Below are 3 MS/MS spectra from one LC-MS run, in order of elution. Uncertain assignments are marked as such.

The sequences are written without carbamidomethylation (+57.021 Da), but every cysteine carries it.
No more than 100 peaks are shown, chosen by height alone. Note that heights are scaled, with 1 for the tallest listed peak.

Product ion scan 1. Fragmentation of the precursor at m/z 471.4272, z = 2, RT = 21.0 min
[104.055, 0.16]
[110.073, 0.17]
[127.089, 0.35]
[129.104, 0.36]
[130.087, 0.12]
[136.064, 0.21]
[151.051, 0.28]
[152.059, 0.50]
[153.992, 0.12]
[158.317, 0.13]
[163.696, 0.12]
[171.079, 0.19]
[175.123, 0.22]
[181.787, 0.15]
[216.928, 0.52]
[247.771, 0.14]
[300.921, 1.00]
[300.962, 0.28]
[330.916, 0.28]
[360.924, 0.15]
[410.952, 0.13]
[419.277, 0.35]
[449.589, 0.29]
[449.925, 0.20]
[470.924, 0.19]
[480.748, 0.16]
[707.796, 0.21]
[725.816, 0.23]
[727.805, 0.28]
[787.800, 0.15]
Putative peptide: unknown

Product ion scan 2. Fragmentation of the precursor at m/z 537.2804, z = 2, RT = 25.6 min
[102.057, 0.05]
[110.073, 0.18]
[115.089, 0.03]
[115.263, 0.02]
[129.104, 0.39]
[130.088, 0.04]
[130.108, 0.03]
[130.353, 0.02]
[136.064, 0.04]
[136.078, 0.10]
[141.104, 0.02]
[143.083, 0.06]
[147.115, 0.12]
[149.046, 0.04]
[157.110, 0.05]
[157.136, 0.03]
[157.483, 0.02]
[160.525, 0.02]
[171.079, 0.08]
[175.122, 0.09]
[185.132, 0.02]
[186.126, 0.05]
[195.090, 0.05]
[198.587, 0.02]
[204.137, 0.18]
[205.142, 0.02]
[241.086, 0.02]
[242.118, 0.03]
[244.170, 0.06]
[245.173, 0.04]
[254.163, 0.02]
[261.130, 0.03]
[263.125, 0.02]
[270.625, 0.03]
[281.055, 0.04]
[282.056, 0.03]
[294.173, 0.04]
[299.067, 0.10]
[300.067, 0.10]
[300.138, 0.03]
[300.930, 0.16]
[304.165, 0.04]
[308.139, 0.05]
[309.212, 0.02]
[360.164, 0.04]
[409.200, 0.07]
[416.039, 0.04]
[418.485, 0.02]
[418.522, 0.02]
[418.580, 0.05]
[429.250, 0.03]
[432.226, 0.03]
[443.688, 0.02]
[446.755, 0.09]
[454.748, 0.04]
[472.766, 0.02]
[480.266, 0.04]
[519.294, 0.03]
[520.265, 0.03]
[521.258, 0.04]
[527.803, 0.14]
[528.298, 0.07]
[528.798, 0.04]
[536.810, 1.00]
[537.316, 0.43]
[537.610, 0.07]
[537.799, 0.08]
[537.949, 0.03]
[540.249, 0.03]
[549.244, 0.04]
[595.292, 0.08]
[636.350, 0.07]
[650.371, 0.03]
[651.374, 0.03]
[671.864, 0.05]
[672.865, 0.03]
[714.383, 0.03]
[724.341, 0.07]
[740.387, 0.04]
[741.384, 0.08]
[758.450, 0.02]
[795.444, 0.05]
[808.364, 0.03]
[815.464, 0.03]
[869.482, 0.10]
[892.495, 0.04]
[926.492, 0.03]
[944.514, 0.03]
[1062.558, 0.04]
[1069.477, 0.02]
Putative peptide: not identified

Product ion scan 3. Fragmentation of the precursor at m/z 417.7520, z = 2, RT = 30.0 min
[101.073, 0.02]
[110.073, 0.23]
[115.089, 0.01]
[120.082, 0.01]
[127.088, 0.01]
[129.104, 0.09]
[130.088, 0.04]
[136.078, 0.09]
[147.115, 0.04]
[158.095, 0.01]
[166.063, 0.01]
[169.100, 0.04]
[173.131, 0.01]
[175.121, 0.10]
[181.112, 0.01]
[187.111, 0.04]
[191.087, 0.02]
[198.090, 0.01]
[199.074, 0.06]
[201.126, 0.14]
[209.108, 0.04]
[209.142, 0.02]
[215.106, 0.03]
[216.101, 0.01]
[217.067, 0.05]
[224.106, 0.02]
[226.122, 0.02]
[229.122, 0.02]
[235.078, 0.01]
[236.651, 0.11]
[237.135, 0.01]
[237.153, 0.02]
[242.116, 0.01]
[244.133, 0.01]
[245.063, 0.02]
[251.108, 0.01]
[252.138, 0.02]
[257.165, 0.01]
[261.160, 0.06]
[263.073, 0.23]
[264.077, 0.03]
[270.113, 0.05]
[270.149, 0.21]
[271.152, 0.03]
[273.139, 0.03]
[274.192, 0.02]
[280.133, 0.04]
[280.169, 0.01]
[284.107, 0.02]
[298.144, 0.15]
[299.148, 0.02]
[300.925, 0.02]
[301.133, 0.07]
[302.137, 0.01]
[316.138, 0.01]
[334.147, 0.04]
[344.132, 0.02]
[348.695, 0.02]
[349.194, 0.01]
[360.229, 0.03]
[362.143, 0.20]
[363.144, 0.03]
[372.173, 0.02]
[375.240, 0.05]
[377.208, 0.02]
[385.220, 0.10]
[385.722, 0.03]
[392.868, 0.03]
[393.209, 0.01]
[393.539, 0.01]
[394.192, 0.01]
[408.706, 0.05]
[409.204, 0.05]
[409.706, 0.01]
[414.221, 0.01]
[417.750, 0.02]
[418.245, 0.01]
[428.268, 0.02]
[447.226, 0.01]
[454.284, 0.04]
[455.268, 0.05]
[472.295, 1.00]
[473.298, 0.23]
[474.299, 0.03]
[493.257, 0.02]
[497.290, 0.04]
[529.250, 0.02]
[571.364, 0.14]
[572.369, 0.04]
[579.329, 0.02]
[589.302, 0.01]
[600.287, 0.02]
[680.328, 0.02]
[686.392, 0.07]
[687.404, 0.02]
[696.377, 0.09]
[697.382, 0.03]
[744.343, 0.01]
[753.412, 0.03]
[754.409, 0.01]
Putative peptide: not identified

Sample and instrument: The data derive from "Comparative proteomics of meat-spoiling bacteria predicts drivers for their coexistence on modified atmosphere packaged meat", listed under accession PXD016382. Experimental condition: material: bacterial cells; medium: meat simulation medium; time: exponential growth phase. The peptides result from digestion with trypsin. Spectra from Q Exactive HF-X, fragmentation method HCD.